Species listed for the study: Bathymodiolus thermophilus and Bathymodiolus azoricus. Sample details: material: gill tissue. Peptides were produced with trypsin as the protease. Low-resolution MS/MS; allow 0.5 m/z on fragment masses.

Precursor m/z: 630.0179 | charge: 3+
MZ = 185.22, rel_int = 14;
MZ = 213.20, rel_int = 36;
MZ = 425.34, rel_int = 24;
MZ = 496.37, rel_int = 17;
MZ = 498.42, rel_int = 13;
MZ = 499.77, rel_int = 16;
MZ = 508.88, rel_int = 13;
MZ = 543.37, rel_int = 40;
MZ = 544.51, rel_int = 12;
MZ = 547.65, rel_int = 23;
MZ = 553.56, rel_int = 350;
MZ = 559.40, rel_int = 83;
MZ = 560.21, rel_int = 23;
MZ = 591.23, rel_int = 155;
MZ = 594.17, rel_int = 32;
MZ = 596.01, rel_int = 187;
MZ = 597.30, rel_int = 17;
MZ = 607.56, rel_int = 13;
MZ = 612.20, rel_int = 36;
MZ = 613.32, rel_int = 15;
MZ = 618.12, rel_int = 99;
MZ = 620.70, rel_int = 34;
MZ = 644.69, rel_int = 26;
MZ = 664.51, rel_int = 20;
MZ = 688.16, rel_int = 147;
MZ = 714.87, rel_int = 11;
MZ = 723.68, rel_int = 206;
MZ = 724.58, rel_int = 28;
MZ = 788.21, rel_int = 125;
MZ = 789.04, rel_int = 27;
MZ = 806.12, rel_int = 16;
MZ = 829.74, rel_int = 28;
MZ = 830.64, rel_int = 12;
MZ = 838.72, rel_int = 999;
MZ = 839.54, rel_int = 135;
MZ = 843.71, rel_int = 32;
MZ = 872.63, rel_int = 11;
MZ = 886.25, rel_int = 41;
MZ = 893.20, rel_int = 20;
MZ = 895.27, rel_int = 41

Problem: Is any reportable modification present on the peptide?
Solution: Negative.

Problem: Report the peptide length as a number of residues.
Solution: 18 residues in total.

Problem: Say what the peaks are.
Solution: 594.17 y11(2+) | 644.69 y12(2+) | 688.16 y13(2+) | 723.68 y14(2+) | 788.21 y15(2+) | 838.72 y16(2+) | 559.40 y16(3+) | 895.27 y17(2+) | 213.20 b2 | 553.56 y16-18(3+) | 591.23 y17-18(3+) | 425.34 b4-18

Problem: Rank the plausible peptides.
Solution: VLTEASTTGRVDDLLGLK - secure, 99%

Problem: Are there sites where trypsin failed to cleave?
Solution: 1, on the C-terminal side of R10.